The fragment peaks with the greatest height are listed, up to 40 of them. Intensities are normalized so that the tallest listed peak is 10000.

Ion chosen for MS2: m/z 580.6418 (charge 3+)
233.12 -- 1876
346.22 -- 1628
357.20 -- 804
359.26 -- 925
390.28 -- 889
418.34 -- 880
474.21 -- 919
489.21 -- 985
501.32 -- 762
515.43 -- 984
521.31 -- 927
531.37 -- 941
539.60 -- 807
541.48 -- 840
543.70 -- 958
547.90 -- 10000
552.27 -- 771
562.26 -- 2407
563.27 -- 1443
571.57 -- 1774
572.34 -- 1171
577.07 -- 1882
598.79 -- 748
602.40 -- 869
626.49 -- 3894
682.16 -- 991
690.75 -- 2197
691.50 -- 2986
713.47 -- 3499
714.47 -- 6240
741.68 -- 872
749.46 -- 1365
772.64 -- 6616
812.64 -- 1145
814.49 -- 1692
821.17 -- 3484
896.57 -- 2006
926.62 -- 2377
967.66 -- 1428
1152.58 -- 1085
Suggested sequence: VPYEVGQAFFKDLAR
ID confidence: 0.99
Competing matches: none in contention
Modifications: none; Molecular formula: C82H122N20O22; Precursor mass error: -0.4 ppm; Matched intensity: 53%; Neutral mass: 1738.904 Da
Peak identities:
233.12 -- 1876 <?>
346.22 -- 1628 <?>
357.20 -- 804 <?>
359.26 -- 925 <y3>
390.28 -- 889 <?>
418.34 -- 880 <?>
474.21 -- 919 <y4>
489.21 -- 985 <b4>
501.32 -- 762 <?>
515.43 -- 984 <y13(3+)>
521.31 -- 927 <?>
531.37 -- 941 <?>
539.60 -- 807 <?>
541.48 -- 840 <?>
543.70 -- 958 <?>
547.90 -- 10000 <y14(3+)>
552.27 -- 771 <?>
562.26 -- 2407 <?>
563.27 -- 1443 <?>
571.57 -- 1774 <?>
572.34 -- 1171 <?>
577.07 -- 1882 <y10(2+)>
598.79 -- 748 <?>
602.40 -- 869 <y5>
626.49 -- 3894 <y11(2+)>
682.16 -- 991 <?>
690.75 -- 2197 <y12(2+)>
691.50 -- 2986 <b12(2+)>
713.47 -- 3499 <?>
714.47 -- 6240 <?>
741.68 -- 872 <?>
749.46 -- 1365 <y6>
772.64 -- 6616 <y13(2+)>
812.64 -- 1145 <?>
814.49 -- 1692 <?>
821.17 -- 3484 <y14(2+)>
896.57 -- 2006 <y7>
926.62 -- 2377 <?>
967.66 -- 1428 <y8>
1152.58 -- 1085 <y10>

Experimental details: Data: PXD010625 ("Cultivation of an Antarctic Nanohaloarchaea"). Conditions of this sample: run type: fraction series; organism: Candidatus Nanohaloarchaeum antarcticus with Halorubrum lacusprofundi (enrichment co-culture); material: cells (whole cell protein extract); extract: SDS-PAGE gel slice, in-gel trypsin digest; fraction: gel slice 95-175 kDa. Protein cleavage by trypsin. Acquisition instrument: Orbitrap Fusion Lumos. Expect fragment mass errors of up to 0.5 m/z.